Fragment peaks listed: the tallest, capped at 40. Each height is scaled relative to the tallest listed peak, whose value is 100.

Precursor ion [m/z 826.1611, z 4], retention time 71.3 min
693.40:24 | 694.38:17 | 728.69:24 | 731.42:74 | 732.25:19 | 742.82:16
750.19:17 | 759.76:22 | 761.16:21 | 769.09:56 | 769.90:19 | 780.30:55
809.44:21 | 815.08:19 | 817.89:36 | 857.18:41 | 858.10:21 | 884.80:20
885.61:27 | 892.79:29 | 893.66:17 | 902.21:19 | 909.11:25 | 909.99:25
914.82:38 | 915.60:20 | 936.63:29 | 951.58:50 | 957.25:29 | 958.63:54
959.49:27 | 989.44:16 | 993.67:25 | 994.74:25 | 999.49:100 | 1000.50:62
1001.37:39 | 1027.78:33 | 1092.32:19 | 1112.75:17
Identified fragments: 857.18 y16++, 892.79 y17++ +A, 1092.32 y21++, 914.82 y26+++
Putative peptide: N(+0.98)GFIQSLKDDPSQSAN(+0.98)VLGEAQKLNDSQAPK (15%); N(+0.98)GFIQSLKDDPSQSANVLGEAQKLN(+0.98)DSQAPK (10%); NGFIQSLKDDPSQSAN(+0.98)VLGEAQKLN(+0.98)DSQAPK (5%); N(+0.98)GFIQSLKDDPSQSANVLGEAQKLNDSQ(+0.98)APK (5%)
The doubt is over which residue is modified.
Measured neutral mass: 3300.615 Da

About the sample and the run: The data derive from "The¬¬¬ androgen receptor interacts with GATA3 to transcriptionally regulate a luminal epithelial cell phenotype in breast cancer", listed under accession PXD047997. The specimen is from Homo sapiens. Recorded for this sample: material: breast cancer cell line chromatin; extract: chromatin immunoprecipitation (RIME). Cleaved with trypsin. Precursors were fragmented using CID; instrument: LTQ Orbitrap Velos. MS2 resolution: low (0.5 m/z tolerance).